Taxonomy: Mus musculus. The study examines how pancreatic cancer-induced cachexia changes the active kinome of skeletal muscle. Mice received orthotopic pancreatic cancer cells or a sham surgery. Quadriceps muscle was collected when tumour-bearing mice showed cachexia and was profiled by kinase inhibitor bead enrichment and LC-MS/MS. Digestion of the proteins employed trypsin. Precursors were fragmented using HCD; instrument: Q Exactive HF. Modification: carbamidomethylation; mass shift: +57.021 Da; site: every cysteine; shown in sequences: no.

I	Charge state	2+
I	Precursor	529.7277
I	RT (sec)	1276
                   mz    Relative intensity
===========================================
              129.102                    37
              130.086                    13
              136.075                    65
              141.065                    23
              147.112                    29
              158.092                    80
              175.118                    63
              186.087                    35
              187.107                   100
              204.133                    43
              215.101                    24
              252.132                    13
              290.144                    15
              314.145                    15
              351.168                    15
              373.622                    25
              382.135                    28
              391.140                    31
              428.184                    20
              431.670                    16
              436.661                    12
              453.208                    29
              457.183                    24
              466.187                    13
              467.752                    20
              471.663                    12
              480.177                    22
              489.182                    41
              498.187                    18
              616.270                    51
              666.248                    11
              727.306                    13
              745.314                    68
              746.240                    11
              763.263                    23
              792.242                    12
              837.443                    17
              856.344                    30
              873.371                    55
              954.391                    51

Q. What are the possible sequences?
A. NAQEYYDR
Est. probability: 0.99

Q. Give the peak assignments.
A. 136.08 imm. Y; 158.09 a2; 175.12 y1; 186.09 b2; 290.14 y2; 314.15 b3; 428.18 y6-H2O++; 453.21 y3; 616.27 y4; 727.31 y5-H2O; 745.31 y5; 856.34 y6-NH3; 873.37 y6

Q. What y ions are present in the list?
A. y1, y2, y3, y4, y5 and y6.

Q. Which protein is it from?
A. Glycogen phosphorylase, muscle form (Pygm, Q9WUB3), residues 728 to 735; it is shared, with other genes numbering 1.

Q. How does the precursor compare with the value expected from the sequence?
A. The m/z should be 529.7305 in theory, so the error is -5.3 ppm.

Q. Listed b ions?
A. b2 and b3.